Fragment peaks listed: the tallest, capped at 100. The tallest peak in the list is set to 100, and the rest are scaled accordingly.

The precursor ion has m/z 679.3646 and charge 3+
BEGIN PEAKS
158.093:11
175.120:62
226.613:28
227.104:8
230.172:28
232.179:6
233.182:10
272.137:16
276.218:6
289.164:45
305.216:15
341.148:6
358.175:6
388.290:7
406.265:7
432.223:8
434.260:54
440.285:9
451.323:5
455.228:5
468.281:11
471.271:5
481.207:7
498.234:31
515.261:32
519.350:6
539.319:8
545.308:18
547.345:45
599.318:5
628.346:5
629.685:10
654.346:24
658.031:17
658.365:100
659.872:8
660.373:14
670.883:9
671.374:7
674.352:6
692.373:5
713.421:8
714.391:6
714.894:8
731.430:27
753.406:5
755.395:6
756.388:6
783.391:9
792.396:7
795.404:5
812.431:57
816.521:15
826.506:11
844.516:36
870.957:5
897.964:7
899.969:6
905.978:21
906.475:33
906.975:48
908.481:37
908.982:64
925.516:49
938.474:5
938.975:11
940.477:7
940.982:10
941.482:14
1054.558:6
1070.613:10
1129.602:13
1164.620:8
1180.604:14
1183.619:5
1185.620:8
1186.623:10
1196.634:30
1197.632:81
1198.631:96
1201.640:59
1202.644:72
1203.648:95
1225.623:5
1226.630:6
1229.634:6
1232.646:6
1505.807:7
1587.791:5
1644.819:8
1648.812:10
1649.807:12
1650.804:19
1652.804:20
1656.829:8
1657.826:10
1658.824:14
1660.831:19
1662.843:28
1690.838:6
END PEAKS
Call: (+304.21)-YADEM(+15.99)K(+304.21)EIQER
ID confidence: probable
Close rivals: none
Modifications: a TMTpro tag on the N-terminus, oxidation on M5 and a TMTpro tag on K6
Elemental formula: C75[13C]14H144N18[15N]4O29S
Mass error: +8.8 ppm
Backbone bonds with an ion: 8 of 10
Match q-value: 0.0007
Protein match: Transcriptional regulator protein Pur-beta (Purb, O35295)
Annotated peaks:
- 158.093: y1-NH3
- 175.120: y1
- 305.216: intact tag
- 432.223: y3
- 440.285: a1
- 468.281: b1
- 539.319: b2
- 545.308: y4
- 654.346: b3
- 658.031: precursor-CH4SO^3
- 674.352: y5
- 755.395: a4
- 783.391: b4
Another precursor seems to contribute: (+304.21)-ELPSIPENR, charge 2, m/z 679.89; its peaks: y2 289.164, y4 515.261, b2 547.345, y5 628.346, b4 731.430, y7 812.431, b5 844.516, y8 925.516, b7 1070.613

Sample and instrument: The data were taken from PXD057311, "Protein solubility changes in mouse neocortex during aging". Derived from Mus musculus. Conditions of this sample: run type: fraction series; material: neocortex; fraction: basic pH fraction 54. Enzyme: trypsin. Acquisition details: instrument Orbitrap Exploris 480, fragmentation HCD.